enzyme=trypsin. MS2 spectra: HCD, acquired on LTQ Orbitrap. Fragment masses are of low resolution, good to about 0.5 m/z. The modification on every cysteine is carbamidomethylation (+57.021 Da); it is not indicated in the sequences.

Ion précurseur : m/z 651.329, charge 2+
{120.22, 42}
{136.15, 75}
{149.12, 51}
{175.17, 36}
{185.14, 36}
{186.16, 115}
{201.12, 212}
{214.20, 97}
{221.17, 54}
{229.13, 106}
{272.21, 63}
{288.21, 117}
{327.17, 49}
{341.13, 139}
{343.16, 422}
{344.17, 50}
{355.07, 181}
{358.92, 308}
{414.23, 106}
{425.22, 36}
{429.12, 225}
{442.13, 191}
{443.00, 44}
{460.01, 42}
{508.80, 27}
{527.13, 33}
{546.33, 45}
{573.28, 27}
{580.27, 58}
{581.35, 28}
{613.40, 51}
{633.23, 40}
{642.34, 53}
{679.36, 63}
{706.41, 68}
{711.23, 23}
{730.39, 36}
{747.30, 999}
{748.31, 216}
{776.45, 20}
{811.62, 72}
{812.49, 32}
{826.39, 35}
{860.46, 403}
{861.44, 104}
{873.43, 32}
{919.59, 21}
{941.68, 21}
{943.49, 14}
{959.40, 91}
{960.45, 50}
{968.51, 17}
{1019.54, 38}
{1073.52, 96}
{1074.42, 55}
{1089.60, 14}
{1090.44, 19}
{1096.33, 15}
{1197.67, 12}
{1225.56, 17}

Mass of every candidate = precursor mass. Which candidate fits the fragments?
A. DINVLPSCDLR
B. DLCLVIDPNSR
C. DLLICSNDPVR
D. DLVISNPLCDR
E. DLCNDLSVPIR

Answer: A
Matched b and y ions by option: 9 for A, 3 for B, 5 for C, 5 for D and 5 for E.

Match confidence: 0.99
Fragment assignments: 175.17 y1+, 201.12 a2+, 229.13 b2+, 288.21 y2+, 343.16 b3+, 414.23 a4+, 425.22 b4-NH3+, 442.13 b4+, 443.00 b4+ isotope, 633.23 y5-NH3+, 642.34 p-H2O++, 730.39 y6-NH3+, 747.30 y6+, 748.31 y6+ isotope, 860.46 y7+, 861.44 y7+ isotope, 959.40 y8+, 960.45 y8+ isotope, 1073.52 y9+, 1074.42 y9+ isotope